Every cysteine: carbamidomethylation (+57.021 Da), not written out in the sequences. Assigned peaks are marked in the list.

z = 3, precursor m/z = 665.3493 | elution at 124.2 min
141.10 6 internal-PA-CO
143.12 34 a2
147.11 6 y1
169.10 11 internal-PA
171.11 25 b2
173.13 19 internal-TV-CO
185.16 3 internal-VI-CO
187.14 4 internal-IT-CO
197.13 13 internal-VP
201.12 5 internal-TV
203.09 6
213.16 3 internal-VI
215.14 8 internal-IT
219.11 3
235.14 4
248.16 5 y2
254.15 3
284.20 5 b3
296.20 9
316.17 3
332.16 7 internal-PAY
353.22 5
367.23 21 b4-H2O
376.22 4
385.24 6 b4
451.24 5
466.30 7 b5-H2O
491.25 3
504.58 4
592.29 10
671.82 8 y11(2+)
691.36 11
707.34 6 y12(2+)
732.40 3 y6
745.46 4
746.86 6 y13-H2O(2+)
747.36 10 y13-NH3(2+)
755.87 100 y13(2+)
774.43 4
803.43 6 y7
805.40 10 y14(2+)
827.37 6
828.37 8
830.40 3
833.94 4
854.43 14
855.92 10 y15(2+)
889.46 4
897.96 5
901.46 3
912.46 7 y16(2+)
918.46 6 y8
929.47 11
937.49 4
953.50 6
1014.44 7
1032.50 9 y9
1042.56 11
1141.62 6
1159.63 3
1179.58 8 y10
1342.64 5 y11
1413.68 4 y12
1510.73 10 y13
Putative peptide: AVITVPAYFNDAERQATK 99%
PTMs: none
Precursor error: -0.4 ppm
Explained intensity: 69%
Cleavages seen: 13 of 17
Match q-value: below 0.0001
Observed mass: 1993.026 Da
Residues whose order the peaks leave open: A1-V2, E13-A16

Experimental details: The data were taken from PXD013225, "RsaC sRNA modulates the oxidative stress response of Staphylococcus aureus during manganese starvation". The sample is from Staphylococcus aureus. Enzymatic digestion was performed using trypsin.